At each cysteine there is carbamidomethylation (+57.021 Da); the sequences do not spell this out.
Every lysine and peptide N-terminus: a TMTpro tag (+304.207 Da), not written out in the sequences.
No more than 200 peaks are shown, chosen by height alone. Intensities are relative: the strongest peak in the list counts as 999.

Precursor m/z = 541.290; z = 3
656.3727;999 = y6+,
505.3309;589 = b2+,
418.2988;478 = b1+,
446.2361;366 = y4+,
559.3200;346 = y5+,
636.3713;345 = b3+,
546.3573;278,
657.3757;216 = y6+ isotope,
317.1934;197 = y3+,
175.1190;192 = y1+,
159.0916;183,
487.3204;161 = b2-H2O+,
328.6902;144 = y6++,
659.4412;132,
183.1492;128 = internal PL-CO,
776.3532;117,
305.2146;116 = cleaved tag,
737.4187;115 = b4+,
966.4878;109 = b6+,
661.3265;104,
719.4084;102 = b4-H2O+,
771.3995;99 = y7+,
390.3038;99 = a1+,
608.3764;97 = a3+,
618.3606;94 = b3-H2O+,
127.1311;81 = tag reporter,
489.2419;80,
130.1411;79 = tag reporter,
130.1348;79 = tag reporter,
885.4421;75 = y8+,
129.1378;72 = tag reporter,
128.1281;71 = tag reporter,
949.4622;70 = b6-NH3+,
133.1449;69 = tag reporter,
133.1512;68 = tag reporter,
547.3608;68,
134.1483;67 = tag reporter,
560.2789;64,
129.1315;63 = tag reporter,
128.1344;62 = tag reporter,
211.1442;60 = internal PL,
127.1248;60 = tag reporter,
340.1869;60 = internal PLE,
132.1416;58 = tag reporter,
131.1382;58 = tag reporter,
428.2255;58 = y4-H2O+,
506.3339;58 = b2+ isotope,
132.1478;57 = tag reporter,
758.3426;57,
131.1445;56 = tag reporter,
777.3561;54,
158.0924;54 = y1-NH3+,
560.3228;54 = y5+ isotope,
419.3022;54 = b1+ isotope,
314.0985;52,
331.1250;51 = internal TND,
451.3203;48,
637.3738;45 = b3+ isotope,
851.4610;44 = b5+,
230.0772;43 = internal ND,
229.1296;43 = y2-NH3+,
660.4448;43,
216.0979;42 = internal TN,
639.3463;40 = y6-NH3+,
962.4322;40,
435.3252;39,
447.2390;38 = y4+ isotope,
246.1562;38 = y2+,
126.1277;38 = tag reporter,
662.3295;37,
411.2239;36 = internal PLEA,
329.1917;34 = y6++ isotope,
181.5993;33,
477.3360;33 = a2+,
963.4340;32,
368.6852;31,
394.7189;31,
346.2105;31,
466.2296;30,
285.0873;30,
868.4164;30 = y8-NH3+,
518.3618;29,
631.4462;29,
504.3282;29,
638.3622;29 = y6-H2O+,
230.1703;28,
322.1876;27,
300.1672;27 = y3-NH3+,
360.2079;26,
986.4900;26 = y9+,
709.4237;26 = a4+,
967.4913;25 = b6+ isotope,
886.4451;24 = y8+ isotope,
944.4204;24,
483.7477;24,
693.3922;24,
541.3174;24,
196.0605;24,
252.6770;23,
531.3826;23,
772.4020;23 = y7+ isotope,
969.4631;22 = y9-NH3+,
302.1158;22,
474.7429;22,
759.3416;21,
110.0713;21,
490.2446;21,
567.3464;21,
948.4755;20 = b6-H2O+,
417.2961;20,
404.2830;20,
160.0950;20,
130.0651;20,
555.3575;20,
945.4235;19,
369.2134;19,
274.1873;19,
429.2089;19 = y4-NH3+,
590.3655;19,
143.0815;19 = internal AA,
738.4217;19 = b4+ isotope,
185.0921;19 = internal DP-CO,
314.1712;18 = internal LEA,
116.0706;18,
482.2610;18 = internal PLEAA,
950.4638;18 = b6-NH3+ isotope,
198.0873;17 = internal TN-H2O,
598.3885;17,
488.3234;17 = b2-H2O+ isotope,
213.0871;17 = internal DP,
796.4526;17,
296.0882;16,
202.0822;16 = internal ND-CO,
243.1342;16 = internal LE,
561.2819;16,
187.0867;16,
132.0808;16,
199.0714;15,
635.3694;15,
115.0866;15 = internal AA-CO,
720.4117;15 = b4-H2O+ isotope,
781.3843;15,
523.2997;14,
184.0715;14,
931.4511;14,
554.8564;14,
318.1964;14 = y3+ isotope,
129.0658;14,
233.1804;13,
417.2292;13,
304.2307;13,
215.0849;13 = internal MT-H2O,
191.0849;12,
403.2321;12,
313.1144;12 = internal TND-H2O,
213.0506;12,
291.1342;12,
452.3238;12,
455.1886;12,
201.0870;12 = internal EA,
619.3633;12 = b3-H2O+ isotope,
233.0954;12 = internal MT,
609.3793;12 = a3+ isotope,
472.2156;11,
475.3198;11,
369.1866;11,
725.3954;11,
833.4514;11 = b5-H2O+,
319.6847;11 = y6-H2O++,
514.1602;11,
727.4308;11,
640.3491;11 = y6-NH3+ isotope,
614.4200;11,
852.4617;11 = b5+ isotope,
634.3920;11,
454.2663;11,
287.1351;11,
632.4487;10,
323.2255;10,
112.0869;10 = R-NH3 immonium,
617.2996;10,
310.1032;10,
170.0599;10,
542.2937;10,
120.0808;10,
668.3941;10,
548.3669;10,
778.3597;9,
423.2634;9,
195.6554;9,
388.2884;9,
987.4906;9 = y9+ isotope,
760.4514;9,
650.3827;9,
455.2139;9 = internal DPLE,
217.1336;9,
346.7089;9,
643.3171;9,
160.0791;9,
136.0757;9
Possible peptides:
1. LSMTNDPLEAAR | secure
Modified residues: only the fixed ones
Explained intensity: 73%
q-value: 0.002
Protein match: Ornithine transcarbamylase, mitochondrial (Otc, P11725)
Protein's organism: Mus musculus
Precursor neutral mass: 1620.848 Da
Order not shown by the fragments: none

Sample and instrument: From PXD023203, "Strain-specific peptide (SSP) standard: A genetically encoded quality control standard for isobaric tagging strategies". Organism: Mus musculus. Protease: trypsin. Instrument = Orbitrap Eclipse; fragmentation = HCD.